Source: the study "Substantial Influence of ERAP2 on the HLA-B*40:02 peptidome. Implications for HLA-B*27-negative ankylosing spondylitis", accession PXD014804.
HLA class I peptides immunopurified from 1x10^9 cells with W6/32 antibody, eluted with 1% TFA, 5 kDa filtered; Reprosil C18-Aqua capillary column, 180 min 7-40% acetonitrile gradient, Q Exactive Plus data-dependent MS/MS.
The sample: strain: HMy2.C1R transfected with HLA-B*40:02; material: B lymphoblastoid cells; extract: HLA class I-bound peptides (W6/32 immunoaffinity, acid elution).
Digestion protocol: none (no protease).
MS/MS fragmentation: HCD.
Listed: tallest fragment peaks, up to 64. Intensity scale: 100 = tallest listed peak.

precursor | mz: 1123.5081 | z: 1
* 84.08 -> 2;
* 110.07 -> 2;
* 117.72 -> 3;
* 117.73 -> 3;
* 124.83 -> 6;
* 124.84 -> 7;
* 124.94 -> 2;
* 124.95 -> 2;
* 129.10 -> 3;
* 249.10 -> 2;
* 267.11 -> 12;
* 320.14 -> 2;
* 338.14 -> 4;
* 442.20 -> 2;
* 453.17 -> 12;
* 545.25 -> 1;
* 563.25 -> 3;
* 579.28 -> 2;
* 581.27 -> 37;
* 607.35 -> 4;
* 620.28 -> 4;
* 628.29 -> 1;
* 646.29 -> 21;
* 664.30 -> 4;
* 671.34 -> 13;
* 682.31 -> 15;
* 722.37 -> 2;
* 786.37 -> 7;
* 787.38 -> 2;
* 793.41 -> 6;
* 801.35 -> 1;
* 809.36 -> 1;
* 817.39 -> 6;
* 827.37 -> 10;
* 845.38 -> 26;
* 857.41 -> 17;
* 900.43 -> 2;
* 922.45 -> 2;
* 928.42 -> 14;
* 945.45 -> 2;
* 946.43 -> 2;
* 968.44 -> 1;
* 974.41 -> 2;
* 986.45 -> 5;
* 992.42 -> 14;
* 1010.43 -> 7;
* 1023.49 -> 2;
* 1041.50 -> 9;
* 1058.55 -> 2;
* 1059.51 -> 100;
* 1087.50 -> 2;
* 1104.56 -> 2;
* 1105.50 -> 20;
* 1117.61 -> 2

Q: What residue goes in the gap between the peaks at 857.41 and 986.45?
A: A difference of 129.04 is observed; it matches glutamate (E), residue mass 129.04.

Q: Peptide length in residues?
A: 9 residues long.

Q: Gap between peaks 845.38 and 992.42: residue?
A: The spacing comes out at 147.04. That corresponds to methionine (M) with oxidation, residue mass 147.04.

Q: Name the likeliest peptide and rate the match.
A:
1. HEADKTYM[Oxidation]L [99%]

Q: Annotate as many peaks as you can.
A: {"imm(K-NH3)": 84.08, "imm(H)": 110.07, "b2": 267.11, "b3": 338.14, "y3": 442.20, "b4": 453.17, "b5-H2O": 563.25, "b5": 581.27, "y5-CH4SO": 607.35, "b6-H2O": 664.30, "y5": 671.34, "b6": 682.31, "y6-CH4SO": 722.37, "y6": 786.37, "y7-CH4SO": 793.41, "a7": 817.39, "b7-H2O": 827.37, "b7": 845.38, "y7": 857.41, "y8-CH4SO": 922.45, "b8-CH4SO": 928.42, "y8-H2O": 968.44, "b8-H2O": 974.41, "y8": 986.45, "b8": 992.42, "p-CH4SO": 1059.51, "p-H2O": 1105.50}

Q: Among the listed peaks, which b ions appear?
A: b2, b3, b4, b5, b6, b7 and b8.

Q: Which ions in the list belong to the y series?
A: y3, y5, y6, y7 and y8.

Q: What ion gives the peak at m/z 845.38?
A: m/z 845.38 is labelled b7, which refers to the first 7 residues (HEADKTY), charge 1+.

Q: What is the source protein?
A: TIP41-like protein (TIPRL, O75663), residues 203 to 211.